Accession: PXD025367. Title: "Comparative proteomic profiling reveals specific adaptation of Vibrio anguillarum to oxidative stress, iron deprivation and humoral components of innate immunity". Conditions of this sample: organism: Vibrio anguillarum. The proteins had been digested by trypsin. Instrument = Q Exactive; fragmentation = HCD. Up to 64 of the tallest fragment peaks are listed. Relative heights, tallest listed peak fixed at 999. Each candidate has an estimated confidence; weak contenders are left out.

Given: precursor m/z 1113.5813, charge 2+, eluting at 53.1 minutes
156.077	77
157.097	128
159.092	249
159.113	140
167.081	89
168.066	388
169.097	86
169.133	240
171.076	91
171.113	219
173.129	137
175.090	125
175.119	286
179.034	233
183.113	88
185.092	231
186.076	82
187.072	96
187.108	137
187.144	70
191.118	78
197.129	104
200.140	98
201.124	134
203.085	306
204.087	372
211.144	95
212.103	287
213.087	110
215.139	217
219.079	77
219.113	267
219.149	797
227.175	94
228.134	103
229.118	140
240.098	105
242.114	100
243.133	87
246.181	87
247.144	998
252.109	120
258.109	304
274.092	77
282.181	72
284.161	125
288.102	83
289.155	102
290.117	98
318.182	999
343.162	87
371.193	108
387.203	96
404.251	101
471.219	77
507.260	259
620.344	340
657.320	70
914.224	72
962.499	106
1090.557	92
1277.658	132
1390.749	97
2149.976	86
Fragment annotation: 246.181 -> y2, 404.251 -> y4, 507.260 -> y5, 620.344 -> y6, 962.499 -> y9, 1090.557 -> y10, 247.144 -> b2, 318.182 -> b3, 219.149 -> a2, 290.117 -> AMS internal, 343.162 -> ENV internal, 471.219 -> VQEN internal
Likeliest peptide: VFAMSSTLISVQENVLCSAVK
Confidence in the match: fairly high, 90%
Modified residues: none
Precursor error: +2.0 ppm
Backbone bonds with an ion: 8 of 20
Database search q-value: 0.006
Order not fixed by the main ion series: V1-F2, M4-V11, E13-V15, S18-A19, V20-K21